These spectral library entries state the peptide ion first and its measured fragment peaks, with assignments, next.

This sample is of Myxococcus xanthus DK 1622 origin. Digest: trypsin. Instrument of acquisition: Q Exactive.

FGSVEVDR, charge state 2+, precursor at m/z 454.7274
66.812 4
70.066 14
72.082 15 immonium V
84.045 7 immonium E-H2O
84.082 3
86.097 21
101.072 16
102.056 6 immonium E
110.072 8
112.087 2 immonium R-NH3
116.071 2
120.081 100 immonium F
129.103 5
130.087 2
132.081 2
136.076 9
141.102 5
143.118 9
147.113 4
148.060 3
157.134 2
158.092 3 y1-NH3
159.113 10 int(SV-CO)
169.097 2 int(SV-H2O)
171.113 2
175.119 22 y1
177.102 13 a2
183.150 3
187.108 3 int(SV)
198.124 2
201.124 5 int(VE-CO)
205.097 20 b2
211.144 4
219.149 4
226.119 13
227.103 6
229.119 2 int(VE)
244.166 3
274.119 5 b3-H2O
274.182 2
290.146 2 y2
292.129 7 b3
294.168 3
310.169 12
321.193 2
339.204 4
341.182 7
341.697 2
345.225 6
353.685 4
372.187 4 y3-NH3
389.214 10 y3
409.202 2
418.207 3
458.309 6
500.250 3 y4-H2O
518.257 22 y4
529.346 7
617.326 9 y5
619.333 2
704.357 13 y6
743.373 3 y7-H2O
745.421 3
761.380 22 y7
Match confidence: 0.99

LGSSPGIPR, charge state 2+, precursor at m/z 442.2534
70.066 30 immonium P
72.082 5
74.061 1
84.045 1
84.082 3
86.097 100 immonium L/I
101.071 3
102.056 1
110.072 2
112.087 2 immonium R-NH3
120.081 2
129.066 3
129.102 12
136.076 2
141.102 7
143.118 10 a2
145.061 2 int(GS)
147.077 4 int(SS-CO)
155.081 2 int(PG)
157.061 8 int(SS-H2O)
157.097 4 int(SP-CO)
169.097 6
171.113 29 b2
175.071 3 int(SS)
175.119 6 y1
185.092 1 int(SP)
186.088 2
212.139 3
213.124 3
214.083 3
226.119 1
230.151 1 a3
240.134 8 b3-H2O
255.145 8 y2-NH3
258.145 7 b3
268.166 1 int(PGI)
270.169 42 y5++
272.172 17 y2
281.161 2
282.145 2
297.155 4
299.170 4
304.679 3 y6-H2O++
309.155 3
313.685 2 y6++
317.193 2
327.166 6 b4-H2O
339.190 6
348.195 3 y7-H2O++
363.716 13
376.707 2 y8-H2O++
385.256 2 y3
430.278 4
433.248 1 precursor-H2O++
539.330 55 y5
558.336 7
626.361 9 y6
629.374 6
677.373 1
713.393 15 y7
726.428 5
734.399 1
752.408 2 y8-H2O
770.416 25 y8
Match confidence: 0.99

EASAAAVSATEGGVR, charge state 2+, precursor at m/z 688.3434
97.218 9
102.055 12 a1
120.081 51
129.103 37
147.113 14
157.133 16
159.076 12 int(AS)
171.112 10 int(AV)
173.092 11 a2
175.119 100 y1
185.129 10
201.087 10 b2
228.133 10
270.108 11 b3-H2O
313.151 11
323.133 11
341.145 35 b4-H2O
388.234 12 y4
412.182 35 b5-H2O
429.684 11
446.031 10
475.222 12
483.220 15 b6-H2O
618.326 13 y6
705.278 12
776.388 83 y8
804.334 11
875.458 69 y9
946.491 75 y10
1017.526 37 y11
1088.551 12 y12
1175.602 12 y13
Match confidence: 0.99

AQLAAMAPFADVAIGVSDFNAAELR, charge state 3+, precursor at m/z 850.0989
175.119 38 y1
197.129 27
200.103 60 b2
201.123 10
214.155 41
215.140 10
226.119 10
227.791 8
242.149 29 int(AIG)
243.134 32
257.125 10 int(NAA)
288.204 24 y2
296.160 8 b3-NH3
300.155 22
312.207 30
313.187 34 b3
340.202 23
356.220 9
367.198 8 b4-NH3
384.224 8 b4
411.188 30
431.193 34 int(PFAD)
453.284 24
455.264 9 b5
488.284 10 y4
502.227 11
524.276 10
559.321 9 y5
569.830 39
601.301 22 int(PFADVA)
628.422 9
633.378 10
657.337 26 b7
673.361 27 y6
704.413 10
733.308 12
820.426 43 y7
830.436 20
843.805 20
844.462 10
857.465 11
865.984 9
885.511 23
922.527 23
935.451 20 y8
959.526 10
1004.062 37
1022.487 69 y9
1032.461 10
1060.554 9
1074.599 11
1121.561 29 y10
1138.661 79
1146.571 11
1147.578 30
1153.623 30
1178.574 100 y11
1180.574 10
1245.646 10
1246.642 25
1291.657 35 y12
1359.726 37
1362.701 9 y13
1473.831 9
Match confidence: 0.99